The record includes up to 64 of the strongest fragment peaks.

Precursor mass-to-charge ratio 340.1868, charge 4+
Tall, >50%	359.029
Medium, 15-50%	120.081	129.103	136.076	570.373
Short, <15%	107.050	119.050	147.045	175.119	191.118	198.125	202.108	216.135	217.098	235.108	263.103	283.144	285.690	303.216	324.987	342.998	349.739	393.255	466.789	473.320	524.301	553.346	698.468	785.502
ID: YFDFSKPGIKR
Est. probability: 99%
Mods: none
Precursor error: -0.7 ppm
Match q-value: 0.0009
From protein: Spermatogenesis-associated protein 32 (SPATA32, Q96LK8)
Residues: 321-331
Taxon: Homo sapiens
Cleavage: one end was not made by the enzyme
Residues whose order the peaks leave open: Y1-F2, G8-I9
Explained peaks: {"175.119": "y1", "303.216": "y2", "473.320": "y4", "570.373": "y5", "285.690": "y5++", "698.468": "y6", "349.739": "y6++", "785.502": "y7", "393.255": "y7++", "466.789": "y8++", "524.301": "y9++", "553.346": "y5-NH3", "283.144": "a2", "198.125": "int. SK-H2O", "216.135": "int. SK", "217.098": "int. FS-H2O", "235.108": "int. FS", "263.103": "int. FD", "120.081": "Imm-F", "136.076": "Imm-Y"}

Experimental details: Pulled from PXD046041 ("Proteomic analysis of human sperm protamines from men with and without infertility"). Biological source: Homo sapiens. Sample details: material: sperm; extract: acid-extracted protamines, gel bands of protamine 1 and 2. Protease: trypsin. Run on Orbitrap Fusion Lumos.